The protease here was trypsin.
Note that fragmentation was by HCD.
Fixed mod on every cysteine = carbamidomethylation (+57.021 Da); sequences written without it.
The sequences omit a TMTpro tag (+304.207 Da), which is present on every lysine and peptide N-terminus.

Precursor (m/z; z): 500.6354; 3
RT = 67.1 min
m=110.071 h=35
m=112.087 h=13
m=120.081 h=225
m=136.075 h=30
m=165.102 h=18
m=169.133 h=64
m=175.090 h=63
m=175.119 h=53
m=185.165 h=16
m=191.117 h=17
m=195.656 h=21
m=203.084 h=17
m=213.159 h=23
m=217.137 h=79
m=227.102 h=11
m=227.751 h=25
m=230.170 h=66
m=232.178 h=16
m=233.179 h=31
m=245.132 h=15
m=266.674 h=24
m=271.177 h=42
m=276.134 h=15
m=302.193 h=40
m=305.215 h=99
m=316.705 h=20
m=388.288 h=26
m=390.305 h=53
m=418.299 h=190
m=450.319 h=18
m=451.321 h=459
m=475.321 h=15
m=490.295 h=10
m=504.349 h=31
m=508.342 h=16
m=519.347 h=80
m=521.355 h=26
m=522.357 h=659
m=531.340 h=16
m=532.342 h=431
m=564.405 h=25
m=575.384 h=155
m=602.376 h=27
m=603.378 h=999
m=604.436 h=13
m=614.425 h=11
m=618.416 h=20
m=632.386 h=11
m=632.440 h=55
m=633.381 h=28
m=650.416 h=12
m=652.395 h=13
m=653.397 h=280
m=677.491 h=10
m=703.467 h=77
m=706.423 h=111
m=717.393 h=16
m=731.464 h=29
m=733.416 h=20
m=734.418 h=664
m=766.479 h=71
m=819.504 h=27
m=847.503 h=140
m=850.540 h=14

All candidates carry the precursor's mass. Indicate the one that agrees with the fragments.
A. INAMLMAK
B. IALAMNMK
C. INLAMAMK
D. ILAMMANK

INAMLMAK, choice A.

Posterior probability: 0.99
Peaks accounted for: {"175.09": "int. AM-CO", "203.08": "int. AM", "217.14": "int. ML-CO", "245.13": "int. ML", "305.22": "tag ion", "390.31": "a_1", "418.30": "b_1", "451.32": "y_1", "504.35": "a_2", "522.36": "y_2", "532.34": "b_2", "575.38": "a_3", "603.38": "b_3", "653.40": "y_3", "706.42": "a_4", "717.39": "b_4-NH3", "734.42": "b_4", "766.48": "y_4", "819.50": "a_5", "847.50": "b_5"}